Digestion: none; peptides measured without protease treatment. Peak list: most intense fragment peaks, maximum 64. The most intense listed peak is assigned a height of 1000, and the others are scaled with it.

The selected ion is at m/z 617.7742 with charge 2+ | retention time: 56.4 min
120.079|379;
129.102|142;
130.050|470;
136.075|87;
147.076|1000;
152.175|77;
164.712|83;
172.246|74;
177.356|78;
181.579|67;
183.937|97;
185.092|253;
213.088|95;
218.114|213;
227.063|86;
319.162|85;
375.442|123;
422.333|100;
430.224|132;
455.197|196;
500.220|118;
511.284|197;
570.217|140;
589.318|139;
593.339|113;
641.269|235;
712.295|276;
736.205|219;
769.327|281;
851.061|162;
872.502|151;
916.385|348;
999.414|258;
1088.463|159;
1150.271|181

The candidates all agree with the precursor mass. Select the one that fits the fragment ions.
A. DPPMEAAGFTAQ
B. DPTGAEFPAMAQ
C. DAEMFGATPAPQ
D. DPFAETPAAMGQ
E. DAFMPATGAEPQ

Candidate A. b and y ions matched: 10 for A, 4 for B, 2 for C, 3 for D and 2 for E.

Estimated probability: 0.99
Explained peaks:
- y1+, 147.08
- y2+, 218.11
- y3+, 319.16
- b2+, 213.09
- b5+, 570.22
- b6+, 641.27
- b7+, 712.30
- b8+, 769.33
- b9+, 916.39
- b11+, 1088.46
- y1-NH3+, 130.05
- b10-H2O+, 999.41
- a2+, 185.09
- internal PPME, 455.20
- internal PMEAA, 500.22
- imm(F), 120.08